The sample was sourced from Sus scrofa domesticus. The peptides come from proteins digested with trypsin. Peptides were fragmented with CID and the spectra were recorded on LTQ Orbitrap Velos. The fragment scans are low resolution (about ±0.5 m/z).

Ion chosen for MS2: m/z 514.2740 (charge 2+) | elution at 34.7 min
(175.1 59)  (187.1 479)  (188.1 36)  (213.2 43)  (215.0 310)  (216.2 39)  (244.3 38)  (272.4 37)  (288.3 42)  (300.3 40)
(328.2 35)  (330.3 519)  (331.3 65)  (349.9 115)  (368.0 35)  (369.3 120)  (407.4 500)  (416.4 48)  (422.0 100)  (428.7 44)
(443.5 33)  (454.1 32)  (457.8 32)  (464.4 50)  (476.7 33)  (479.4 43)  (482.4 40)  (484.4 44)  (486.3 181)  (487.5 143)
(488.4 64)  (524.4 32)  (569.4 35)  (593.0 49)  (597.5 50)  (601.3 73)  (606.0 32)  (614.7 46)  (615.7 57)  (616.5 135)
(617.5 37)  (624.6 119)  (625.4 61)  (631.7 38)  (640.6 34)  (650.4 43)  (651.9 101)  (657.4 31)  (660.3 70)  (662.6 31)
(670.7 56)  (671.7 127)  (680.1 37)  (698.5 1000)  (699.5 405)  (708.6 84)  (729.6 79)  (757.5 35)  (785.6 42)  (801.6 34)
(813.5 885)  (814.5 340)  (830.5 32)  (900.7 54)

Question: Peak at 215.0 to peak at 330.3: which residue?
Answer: The two peaks differ by 115.3; this matches aspartate (D), residue mass 115.0.

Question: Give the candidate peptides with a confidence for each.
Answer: TLDPDPTIR
Confidence: 99%

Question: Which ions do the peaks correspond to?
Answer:
  175.1 y1 +R
  288.3 y2 +I
  486.3 y4 +PT
  601.3 y5 +D
  698.5 y6 +P
  349.9 y6^2+
  813.5 y7 +D
  407.4 y7^2+
  215.0 b2 +TL
  330.3 b3 +D
  187.1 a2
  699.5 y6 isotope
  814.5 y7 isotope